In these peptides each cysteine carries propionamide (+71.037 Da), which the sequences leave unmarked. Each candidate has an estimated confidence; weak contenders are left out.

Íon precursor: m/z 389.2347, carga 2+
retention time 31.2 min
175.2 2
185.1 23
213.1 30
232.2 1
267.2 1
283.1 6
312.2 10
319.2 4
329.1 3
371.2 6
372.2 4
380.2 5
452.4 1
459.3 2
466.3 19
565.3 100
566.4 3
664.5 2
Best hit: LVVFSGR (confidence 99%)
PTMs: none
Chemical formula: C36H60N10O9
Theoretical neutral mass: 776.4545 Da
Mass error: +0.5 ppm
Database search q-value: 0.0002
Residues whose order the peaks leave open: none
Labelled peaks: y5 at 565.3, b2 at 213.1, a2 at 185.1, y4 at 466.3, b3 at 312.2, y5++ at 283.1, y3 at 319.2, y5 isotope at 566.4, b4 at 459.3, y6 at 664.5, y1 at 175.2, y2 at 232.2

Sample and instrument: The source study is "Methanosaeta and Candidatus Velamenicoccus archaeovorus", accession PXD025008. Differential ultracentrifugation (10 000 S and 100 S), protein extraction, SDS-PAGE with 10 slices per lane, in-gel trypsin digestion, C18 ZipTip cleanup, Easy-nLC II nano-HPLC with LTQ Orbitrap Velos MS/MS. Digested with trypsin. Fragmentation was carried out by CID, with LTQ Orbitrap Velos as the instrument. Low-resolution MS/MS; allow 0.5 m/z on fragment masses.